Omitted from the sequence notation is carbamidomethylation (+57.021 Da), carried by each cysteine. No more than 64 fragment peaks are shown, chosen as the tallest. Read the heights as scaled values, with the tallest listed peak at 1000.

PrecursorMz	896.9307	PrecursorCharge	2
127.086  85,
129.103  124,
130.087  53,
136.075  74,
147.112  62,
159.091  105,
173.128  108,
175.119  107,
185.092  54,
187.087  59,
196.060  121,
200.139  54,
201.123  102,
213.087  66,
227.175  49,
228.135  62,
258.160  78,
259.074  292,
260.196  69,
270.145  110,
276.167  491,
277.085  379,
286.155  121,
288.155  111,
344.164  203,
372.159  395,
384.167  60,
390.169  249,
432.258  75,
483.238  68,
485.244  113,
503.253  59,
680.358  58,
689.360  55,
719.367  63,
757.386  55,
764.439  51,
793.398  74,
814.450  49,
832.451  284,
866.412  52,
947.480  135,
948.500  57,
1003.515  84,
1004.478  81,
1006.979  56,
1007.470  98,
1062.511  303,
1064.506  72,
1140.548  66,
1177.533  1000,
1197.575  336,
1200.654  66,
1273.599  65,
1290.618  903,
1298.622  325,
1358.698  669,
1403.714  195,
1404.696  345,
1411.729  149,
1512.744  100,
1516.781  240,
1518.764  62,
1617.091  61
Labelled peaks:
y1 +R: 175.119
y2 +T: 276.167
y6: 719.367
y7 +L: 832.451
y8 +D: 947.480
y9 +D: 1062.511
y10 +D: 1177.533
y11 +I: 1290.618
y13 +IL: 1516.781
b2 +EM(+15.99): 277.085
b3 +I: 390.169
b4 +L: 503.253
y11-NH3: 1273.599
b2-CH4SO: 213.087
b2-H2O: 259.074
b3-H2O: 372.159
b4-H2O: 485.244
internal LN-CO: 200.139
internal IL: 227.175
internal LN: 228.135
Matches:
1) EM(+15.99)ILIDDDLNTIDTR (prob. 90%)
Matched intensity: 51%
Bonds covered: 10 of 14
From protein: precorrin-2 dehydrogenase (MET8, Q5ADR1)
Residues: 210-224
Observed mass: 1791.847 Da
Residues the ladder does not order: E1-M2, N10-D13

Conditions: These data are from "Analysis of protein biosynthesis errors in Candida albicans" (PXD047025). The sample was taken from Candida albicans. Conditions of this sample: strain: T0; genotype: wild type; material: cells; medium: YPD; time: exponential phase (OD 1.0-1.5). Enzyme used for proteolysis: trypsin. Instrument of acquisition: Q Exactive.